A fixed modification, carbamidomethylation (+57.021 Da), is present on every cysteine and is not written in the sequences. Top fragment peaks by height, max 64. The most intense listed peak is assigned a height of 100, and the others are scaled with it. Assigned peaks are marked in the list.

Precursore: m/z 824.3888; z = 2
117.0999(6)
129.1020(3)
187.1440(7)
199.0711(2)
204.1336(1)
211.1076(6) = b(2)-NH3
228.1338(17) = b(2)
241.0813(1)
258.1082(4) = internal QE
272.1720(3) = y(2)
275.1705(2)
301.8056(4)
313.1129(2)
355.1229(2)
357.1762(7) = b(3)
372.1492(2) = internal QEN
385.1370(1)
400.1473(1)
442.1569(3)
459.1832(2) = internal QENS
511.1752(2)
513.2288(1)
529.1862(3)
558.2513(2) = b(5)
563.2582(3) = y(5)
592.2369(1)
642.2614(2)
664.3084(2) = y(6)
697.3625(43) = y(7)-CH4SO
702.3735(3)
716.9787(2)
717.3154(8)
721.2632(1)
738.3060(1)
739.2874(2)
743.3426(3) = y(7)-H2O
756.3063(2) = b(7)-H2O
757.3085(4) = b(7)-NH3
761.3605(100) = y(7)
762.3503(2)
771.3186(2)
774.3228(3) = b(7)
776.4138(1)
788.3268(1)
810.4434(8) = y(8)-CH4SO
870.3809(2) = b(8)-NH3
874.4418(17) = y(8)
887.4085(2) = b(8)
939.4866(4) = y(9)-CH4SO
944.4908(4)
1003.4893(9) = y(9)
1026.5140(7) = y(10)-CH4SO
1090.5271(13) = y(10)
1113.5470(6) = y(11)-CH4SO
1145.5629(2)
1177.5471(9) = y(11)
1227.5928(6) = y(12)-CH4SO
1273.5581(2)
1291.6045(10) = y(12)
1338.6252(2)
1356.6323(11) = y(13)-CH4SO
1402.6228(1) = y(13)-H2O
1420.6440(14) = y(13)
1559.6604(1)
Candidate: VQENSSEIPTGSM(ox)PR, 0.99
Modified residues: oxidation on M13; Chemical formula: C66H110N20O27S; Monoisotopic mass: 1646.7570 Da; Error: +3.7 ppm; Explained intensity: 80%; Cleavages seen: 10 of 14; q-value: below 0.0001; Taxon: Sordaria macrospora; Residues the ladder does not order: V1-Q2, G11-M13, P14-R15

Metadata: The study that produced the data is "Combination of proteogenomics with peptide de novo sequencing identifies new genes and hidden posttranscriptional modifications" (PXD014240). The sample analysed here came from Sordaria macrospora. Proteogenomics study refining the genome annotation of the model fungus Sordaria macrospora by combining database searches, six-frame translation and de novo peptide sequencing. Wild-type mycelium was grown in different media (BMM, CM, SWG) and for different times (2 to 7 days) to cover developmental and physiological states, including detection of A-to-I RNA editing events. The sample: strain: R19027 (wild type); genotype: wild type; genome: PRJNA391581; material: mycelium; time: 7 days; medium: BMM liquid medium; method: trypsin digestion, pH 8. The protein sample was treated with trypsin for digestion.